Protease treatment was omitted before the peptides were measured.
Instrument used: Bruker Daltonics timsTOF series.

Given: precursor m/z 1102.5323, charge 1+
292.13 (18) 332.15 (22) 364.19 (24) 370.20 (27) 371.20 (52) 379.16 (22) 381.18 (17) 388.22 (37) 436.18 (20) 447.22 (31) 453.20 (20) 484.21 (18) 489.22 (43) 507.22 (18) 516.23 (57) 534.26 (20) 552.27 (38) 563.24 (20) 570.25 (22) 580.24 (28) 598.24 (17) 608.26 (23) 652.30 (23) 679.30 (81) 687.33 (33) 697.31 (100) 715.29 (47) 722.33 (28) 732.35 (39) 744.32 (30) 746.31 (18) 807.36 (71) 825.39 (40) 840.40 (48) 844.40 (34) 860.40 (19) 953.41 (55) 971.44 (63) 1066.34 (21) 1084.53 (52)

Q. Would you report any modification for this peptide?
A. Modifications to report: none.

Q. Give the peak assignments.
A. b3 at 364.19; y3-H2O at 370.20; int(SYQ) at 379.16; y3 at 388.22; b4-H2O at 447.22; int(YTTS) at 453.20; int(SYQQ) at 507.22; b5-H2O at 534.26; b5 at 552.27; b6-H2O at 697.31; y6-NH3 at 722.33; b7-H2O at 825.39; y7 at 840.40; b8-H2O at 953.41; b8 at 971.44; p-H2O at 1084.53

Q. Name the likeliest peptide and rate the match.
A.
1. VYTTSYQQI: 0.99

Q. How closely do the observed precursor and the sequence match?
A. We calculate m/z 1102.5415, so the error is -8.4 ppm.

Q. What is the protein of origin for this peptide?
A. Nuclear transcription factor Y subunit beta (NFYB, P25208), residues 190 to 198.

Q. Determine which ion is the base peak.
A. The signal at m/z 697.31 is annotated b6-H2O: the first 6 residues (VYTTSY), charge 1+ after loss of water.

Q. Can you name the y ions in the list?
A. y3 and y7.